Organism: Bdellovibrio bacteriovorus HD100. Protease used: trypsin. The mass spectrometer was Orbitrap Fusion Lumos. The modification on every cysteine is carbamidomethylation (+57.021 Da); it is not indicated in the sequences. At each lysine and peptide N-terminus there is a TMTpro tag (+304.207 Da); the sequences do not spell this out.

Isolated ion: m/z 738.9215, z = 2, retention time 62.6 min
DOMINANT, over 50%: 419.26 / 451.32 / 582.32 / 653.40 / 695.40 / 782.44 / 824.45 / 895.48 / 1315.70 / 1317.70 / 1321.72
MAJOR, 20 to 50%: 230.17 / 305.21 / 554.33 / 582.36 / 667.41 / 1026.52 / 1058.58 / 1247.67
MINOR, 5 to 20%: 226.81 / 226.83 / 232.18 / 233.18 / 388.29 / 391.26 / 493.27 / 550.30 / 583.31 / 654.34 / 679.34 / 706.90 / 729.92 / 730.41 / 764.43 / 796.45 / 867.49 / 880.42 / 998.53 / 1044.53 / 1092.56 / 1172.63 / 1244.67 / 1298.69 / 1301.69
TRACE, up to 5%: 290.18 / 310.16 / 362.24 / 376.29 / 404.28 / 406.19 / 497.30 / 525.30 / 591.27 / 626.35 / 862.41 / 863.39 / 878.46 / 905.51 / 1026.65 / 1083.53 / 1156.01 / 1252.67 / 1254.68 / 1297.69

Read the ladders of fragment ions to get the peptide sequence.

The uncharged mass of the precursor at m/z 738.9215 (2+) is 1475.828 Da.

The y series is read from the C-terminus and starts from water plus a proton (19.018):
y1 451.32: +432.30 = K(+304.21)
y2 582.36: +131.04 = M
y3 653.40: +71.04 = A
y4 782.44: +129.04 = E
y6 1058.58: +276.14 = a mass that would fit L/I + Y
End of the y ladder to MH+: 418.26 = N with the terminal +304.21

b ladder from the N-terminus, baseline proton = 1.007:
b1 419.26: +418.25 = N with the terminal +304.21
b2 582.32: +163.06 = Y
b3 695.40: +113.08 = L/I
b4 824.45: +129.05 = E
b5 895.48: +71.03 = A
b6 1026.52: +131.04 = M
Beyond the last b ion, up to the whole peptide (MH+, less water): 432.31 = K(+304.21)

NYIEAMK matches; calculated mass 1475.830 Da. The steps do not tell L from I, so the letters chosen there are not shown by the ladders.

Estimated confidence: 99%
Ions assigned: 824.45 b4 | 895.48 b5 | 451.32 y1 | 695.40 b3 | 419.26 b1 | 653.40 y3 | 582.32 b2 | 782.44 y4 | 1026.52 b6 | 554.33 a2 | 582.36 y2 | 1058.58 y6 | 305.21 cleaved tag | 667.41 a3 | 730.41 parent-NH3 2+ | 796.45 a4 | 764.43 y4-H2O | 729.92 parent-H2O 2+ | 867.49 a5 | 391.26 a1 | 998.53 a6 | 878.46 b5-NH3 | 406.19 int YIE